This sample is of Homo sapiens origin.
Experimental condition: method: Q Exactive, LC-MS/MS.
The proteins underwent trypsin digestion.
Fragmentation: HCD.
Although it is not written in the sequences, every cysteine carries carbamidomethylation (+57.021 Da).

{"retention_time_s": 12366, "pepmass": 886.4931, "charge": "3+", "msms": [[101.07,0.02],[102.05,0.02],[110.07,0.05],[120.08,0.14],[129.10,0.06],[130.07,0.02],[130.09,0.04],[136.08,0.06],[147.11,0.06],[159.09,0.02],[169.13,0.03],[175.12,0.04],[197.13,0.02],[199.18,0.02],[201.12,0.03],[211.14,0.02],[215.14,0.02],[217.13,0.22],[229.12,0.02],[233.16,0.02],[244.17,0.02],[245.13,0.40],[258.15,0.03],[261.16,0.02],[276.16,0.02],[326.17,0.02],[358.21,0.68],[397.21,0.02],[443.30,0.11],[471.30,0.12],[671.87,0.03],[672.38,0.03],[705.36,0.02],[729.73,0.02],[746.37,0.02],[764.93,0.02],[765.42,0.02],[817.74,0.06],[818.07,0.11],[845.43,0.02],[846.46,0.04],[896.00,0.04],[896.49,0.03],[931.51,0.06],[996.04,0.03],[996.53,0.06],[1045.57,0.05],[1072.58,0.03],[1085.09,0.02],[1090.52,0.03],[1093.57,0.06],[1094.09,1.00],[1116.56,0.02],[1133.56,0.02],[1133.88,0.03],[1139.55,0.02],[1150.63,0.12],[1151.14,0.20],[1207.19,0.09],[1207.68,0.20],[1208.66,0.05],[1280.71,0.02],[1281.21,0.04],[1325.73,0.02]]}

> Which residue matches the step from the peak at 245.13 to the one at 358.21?
Gap 113.08: leucine or isoleucine (L/I), residue mass 113.08.

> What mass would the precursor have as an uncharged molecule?
The expression (m/z − 1.00728) × 3 evaluates to 2656.457 Da.

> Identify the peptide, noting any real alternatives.
PFLLPVEAVYSVPGRGTVVTGTLER (confidence 0.99)

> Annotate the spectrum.
y1+	175.12
y13++	671.87
y15++	764.93
y16++	846.46
y17++	896.00
y18++	931.51
y19++	996.04
y20++	1045.57
y21++	1094.09
y22++	1150.63
y23++	1207.19
y24++	1280.71
b2+	245.13
b3+	358.21
b4+	471.30
y13-NH3+	1325.73
y21-H2O++	1085.09
a2+	217.13
a4+	443.30
int. PV-CO	169.13
int. PV	197.13
int. TV	201.12
int. LP	211.14
int. TL	215.14
int. VE	229.12
int. FL-CO	233.16
int. GTV	258.15
int. FL	261.16
int. PVE	326.17
int. PVEA	397.21
imm(E)	102.05
imm(F)	120.08
imm(Y)	136.08
y15++ 13C	765.42
y22++ 13C	1151.14
y23++ 13C	1207.68
y24++ 13C	1281.21

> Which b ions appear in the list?
b2, b3 and b4.

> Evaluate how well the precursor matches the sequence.
The error is -0.5 ppm, given a calculated m/z of 886.4936.

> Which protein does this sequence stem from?
Elongation factor Tu, mitochondrial (TUFM, P49411), residues 260 to 284.

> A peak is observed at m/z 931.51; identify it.
m/z 931.51: y18++, the last 18 residues (AVYSVPGRGTVVTGTLER), charge 2+.